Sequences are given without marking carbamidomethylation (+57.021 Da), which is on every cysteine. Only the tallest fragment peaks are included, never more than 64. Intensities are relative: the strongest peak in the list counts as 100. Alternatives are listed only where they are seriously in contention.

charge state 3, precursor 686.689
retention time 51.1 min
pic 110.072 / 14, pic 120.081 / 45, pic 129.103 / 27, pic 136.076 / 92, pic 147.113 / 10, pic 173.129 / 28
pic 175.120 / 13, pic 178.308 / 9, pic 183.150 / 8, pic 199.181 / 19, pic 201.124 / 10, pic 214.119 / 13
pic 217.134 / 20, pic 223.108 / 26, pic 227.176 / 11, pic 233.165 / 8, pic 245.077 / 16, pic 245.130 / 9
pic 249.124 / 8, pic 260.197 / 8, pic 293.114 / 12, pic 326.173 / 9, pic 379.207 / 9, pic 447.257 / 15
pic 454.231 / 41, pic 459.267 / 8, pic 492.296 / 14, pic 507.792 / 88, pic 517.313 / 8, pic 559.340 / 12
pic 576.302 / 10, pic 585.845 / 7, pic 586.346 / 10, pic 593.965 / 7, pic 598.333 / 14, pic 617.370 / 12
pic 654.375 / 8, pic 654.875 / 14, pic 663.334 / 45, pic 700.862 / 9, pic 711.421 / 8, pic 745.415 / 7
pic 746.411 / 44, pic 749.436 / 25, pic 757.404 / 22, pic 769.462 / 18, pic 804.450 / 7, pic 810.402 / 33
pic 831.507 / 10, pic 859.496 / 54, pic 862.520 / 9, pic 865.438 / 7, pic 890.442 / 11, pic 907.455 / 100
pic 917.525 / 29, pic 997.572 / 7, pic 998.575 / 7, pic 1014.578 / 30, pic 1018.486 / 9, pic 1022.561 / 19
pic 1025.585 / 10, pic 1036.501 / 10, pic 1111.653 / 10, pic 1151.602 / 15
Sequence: unassigned

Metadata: Proteolysis was carried out with trypsin. Acquisition: HCD on Orbitrap Fusion Lumos.